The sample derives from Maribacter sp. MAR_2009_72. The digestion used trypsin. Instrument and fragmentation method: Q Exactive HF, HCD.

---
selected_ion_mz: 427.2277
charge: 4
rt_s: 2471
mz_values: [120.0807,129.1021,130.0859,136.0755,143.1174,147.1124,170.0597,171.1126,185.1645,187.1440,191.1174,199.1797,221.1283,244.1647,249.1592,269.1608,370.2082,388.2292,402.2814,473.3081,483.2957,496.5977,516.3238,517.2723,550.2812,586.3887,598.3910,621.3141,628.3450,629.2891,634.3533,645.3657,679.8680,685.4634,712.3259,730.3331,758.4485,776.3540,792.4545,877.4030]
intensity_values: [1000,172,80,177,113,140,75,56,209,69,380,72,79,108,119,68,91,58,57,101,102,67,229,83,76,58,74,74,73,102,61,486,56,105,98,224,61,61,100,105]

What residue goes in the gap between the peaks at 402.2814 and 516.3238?
Gap of 114.0424 observed, consistent with residue mass 114.0429 for asparagine (N).

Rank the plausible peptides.
* AFEDRLDTIENVRK (0.99)

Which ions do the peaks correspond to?
y1 147.1124
y3 402.2814
y4 516.3238
y5 645.3657
y6 758.4485
y11++ 679.8680
y12+++ 496.5977
y1-H2O 129.1021
y1-NH3 130.0859
y5-NH3 628.3450
a2 191.1174
imm. F 120.0807

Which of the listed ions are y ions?
y1, y3, y4, y5, y6, y11 and y12.

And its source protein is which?
Biotin synthase (bioB, A0A1H4KB77, Maribacter dokdonensis), residues 171 to 184.

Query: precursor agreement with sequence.
That is an error of +1.3 ppm, since the calculated m/z is 427.2272.